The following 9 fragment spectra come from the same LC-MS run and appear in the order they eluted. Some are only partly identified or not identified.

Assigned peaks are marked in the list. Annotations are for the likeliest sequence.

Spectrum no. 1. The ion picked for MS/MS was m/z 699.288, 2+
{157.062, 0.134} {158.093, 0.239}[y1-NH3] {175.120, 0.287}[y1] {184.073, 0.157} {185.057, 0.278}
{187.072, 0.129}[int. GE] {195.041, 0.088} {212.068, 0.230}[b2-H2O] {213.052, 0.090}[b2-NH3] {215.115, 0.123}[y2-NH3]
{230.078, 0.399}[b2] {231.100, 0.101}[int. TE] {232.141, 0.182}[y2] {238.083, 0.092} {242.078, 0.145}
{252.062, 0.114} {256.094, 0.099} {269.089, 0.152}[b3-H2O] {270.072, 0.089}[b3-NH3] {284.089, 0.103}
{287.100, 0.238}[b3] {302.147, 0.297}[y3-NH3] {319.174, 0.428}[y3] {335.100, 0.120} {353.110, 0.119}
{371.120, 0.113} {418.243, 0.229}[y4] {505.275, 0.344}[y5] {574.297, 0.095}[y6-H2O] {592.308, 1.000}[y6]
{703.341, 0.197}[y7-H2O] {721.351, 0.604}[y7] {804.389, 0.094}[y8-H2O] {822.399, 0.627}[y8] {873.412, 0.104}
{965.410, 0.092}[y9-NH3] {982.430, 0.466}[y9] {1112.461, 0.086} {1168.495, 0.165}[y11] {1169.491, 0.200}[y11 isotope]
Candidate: NN(+0.98)GEC(+57.02)TESSVSGR
ID confidence: 75%
Competing matches: N(+0.98)NGEC(+57.02)TESSVSGR (25%)
Measured neutral mass: 1396.561 Da

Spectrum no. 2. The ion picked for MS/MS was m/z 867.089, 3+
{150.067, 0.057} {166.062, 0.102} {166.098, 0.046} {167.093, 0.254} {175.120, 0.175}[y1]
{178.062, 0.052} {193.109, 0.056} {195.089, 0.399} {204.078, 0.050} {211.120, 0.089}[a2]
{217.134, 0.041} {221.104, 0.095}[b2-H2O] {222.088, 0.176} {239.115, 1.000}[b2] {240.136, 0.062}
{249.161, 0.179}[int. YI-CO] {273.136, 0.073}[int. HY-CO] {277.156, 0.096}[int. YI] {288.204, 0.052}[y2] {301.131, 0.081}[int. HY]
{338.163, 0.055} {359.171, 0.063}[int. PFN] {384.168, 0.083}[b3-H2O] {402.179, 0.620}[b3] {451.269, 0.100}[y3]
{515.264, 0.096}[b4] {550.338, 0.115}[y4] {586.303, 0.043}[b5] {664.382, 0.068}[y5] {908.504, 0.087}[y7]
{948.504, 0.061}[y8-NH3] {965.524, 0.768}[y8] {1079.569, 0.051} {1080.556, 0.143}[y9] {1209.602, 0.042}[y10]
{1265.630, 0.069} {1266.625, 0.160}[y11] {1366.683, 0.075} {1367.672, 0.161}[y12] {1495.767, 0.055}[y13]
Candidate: THYIASSNTEKTGEN(+0.98)GPFNVYLR
ID confidence: 99%
Modified residues: deamidation on N15 | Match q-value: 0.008 | Measured neutral mass: 2598.245 Da

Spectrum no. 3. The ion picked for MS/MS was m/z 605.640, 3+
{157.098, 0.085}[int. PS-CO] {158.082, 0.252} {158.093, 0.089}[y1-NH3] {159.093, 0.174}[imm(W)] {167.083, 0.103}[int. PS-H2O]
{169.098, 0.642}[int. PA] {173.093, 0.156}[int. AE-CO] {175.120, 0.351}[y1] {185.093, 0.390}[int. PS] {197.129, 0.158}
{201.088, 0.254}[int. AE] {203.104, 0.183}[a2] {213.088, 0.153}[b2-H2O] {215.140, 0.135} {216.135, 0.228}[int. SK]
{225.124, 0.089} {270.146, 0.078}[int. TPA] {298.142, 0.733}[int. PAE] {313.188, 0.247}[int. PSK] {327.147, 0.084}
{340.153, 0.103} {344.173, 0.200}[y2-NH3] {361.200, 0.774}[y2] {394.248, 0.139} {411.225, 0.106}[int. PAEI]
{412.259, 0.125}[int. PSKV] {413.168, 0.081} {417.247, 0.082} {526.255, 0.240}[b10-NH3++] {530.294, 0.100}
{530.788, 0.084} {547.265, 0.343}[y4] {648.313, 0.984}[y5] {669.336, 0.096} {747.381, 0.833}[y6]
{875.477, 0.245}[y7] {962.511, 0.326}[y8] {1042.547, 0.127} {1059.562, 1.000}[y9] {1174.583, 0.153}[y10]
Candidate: ETPAEIDPSKVTGEWR
ID confidence: 99%
Modified residues: none | Measured neutral mass: 1813.898 Da | Cleavage: one end was not made by the enzyme

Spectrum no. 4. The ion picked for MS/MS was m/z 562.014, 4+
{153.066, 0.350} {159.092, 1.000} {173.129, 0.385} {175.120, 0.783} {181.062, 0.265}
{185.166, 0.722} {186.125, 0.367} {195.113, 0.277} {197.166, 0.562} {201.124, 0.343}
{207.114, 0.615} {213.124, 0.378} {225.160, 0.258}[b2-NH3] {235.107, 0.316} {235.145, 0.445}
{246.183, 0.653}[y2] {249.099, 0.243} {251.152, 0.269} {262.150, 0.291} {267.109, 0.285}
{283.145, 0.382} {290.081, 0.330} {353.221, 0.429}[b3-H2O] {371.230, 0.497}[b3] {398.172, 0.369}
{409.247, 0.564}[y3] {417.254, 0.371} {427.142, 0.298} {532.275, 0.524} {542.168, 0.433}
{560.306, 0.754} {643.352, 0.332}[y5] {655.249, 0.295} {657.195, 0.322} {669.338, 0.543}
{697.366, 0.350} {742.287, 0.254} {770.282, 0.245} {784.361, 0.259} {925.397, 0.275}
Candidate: KIEC(+57.02)TDDC(+57.02)EHLSISFYVK selected as M+1
ID confidence: 30%
Competing matches: something unlisted (70%)
Measured neutral mass: 2244.027 Da (M+1 peak)

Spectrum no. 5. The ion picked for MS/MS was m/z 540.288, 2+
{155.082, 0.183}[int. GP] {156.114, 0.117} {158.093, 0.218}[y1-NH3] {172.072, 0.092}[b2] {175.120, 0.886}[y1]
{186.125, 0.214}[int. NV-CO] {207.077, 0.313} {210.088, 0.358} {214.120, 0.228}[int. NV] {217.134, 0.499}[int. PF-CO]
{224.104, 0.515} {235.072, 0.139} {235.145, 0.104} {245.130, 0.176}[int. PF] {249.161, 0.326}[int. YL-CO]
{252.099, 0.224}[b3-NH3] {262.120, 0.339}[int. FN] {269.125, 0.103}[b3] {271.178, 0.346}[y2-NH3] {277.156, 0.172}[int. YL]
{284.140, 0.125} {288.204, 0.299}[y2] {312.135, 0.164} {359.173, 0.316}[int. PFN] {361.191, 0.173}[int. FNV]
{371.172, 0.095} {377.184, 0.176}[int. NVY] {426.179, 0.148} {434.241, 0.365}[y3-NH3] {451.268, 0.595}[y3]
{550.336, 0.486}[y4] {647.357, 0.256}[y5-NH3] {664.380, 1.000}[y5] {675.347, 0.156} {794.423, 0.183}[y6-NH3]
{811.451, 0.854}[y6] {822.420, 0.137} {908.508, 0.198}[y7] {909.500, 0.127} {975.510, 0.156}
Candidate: NGPFNVYLR
ID confidence: 99%
Modified residues: none | Measured neutral mass: 1078.561 Da | Cleavage: one end was not made by the enzyme

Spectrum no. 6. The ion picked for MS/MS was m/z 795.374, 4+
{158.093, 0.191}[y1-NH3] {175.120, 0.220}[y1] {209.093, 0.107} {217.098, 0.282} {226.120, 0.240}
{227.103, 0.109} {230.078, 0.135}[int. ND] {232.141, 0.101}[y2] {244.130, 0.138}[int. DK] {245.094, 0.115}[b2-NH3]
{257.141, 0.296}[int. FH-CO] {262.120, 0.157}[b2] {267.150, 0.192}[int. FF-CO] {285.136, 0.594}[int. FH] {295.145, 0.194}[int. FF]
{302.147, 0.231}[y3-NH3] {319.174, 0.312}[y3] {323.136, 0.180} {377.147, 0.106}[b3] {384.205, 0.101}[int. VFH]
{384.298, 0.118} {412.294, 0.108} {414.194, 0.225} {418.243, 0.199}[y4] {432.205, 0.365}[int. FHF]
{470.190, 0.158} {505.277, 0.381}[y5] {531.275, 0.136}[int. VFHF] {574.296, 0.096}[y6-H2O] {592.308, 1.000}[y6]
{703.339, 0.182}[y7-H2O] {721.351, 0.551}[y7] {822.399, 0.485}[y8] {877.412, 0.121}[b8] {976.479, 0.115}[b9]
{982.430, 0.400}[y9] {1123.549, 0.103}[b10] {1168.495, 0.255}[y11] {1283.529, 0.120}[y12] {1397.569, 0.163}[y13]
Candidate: FNDKGDSLVFHFFVKNN(+0.98)GEC(+57.02)TESSVSGR
ID confidence: 95%
Modified residues: deamidation on N17 and carbamidomethylation on C20 | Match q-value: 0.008 | Measured neutral mass: 3177.467 Da

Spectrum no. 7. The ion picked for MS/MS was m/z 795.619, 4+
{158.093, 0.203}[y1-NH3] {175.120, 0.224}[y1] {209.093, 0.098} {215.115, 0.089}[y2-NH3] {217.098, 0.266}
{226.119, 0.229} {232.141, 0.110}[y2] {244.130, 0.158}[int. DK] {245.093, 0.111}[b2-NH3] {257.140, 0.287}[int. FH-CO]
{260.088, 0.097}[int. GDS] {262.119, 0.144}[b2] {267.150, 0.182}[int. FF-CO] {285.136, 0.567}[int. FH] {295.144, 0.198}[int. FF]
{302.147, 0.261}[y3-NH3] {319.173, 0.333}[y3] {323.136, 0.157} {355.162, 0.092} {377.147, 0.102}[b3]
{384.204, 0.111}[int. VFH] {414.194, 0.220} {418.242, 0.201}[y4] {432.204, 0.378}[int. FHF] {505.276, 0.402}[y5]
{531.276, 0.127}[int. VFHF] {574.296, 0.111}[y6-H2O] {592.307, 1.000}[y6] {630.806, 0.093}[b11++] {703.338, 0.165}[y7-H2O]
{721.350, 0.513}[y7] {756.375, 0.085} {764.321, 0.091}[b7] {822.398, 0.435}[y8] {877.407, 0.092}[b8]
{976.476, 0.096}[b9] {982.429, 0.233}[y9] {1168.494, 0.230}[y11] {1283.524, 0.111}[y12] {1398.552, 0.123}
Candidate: FNDKGDSLVFHFFVKNN(+0.98)GEC(+57.02)TESSVSGR selected as M+1
ID confidence: 85%
Competing matches: something unlisted (15%)
Modified residues: deamidation on N17 and carbamidomethylation on C20 | Measured neutral mass: 3178.447 Da (M+1 peak)

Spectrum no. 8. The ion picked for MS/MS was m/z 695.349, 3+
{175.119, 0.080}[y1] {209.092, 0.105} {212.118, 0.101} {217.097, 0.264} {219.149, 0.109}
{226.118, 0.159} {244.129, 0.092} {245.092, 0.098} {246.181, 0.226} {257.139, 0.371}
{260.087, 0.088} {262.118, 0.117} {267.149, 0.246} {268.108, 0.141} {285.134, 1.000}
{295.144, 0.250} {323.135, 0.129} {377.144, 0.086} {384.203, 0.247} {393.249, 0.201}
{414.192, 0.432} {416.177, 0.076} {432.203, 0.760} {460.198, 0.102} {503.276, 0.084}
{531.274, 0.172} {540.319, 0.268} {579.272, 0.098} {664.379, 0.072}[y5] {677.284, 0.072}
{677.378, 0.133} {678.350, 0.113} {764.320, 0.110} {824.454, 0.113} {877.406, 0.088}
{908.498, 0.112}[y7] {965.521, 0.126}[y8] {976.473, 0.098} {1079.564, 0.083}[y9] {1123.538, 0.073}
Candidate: ASSNTEKTGENGPFNVYLR
ID confidence: 90%
Modified residues: none | Measured neutral mass: 2083.025 Da | Cleavage: one end was not made by the enzyme

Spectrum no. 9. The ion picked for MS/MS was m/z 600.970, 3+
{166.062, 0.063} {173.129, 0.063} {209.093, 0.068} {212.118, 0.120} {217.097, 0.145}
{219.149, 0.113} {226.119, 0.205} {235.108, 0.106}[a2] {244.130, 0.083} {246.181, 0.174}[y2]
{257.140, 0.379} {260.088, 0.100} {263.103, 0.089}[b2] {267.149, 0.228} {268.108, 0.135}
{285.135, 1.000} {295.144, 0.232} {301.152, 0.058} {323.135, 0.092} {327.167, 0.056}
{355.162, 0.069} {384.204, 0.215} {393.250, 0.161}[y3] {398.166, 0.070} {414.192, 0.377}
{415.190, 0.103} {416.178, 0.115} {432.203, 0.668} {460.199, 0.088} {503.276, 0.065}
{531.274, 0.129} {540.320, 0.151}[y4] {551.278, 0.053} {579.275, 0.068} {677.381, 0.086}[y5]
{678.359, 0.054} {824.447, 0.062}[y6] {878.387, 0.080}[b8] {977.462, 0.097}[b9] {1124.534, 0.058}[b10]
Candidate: FN(+0.98)DKGDSLVFHFFVK
ID confidence: 95%
Modified residues: deamidation on N2 | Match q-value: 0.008 | Measured neutral mass: 1799.888 Da

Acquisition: The study's record names Capra hircus and Ovis aries. Nasal mucus of female sheep and goats was sampled in the sexual activity and sexual rest seasons to test whether the olfactory secretome changes with season. Proteins were separated by 2D gel electrophoresis and the excised spots were identified by nano-LC-MS/MS. Nasal mucus extracted with CHCl3/MeOH, 2D-PAGE, in-gel trypsin digestion of spots, nano-LC C18 (PepMap) with Q Exactive, HCD MS/MS, Mascot search. Proteolysis was carried out with trypsin. Which instrument? Q Exactive.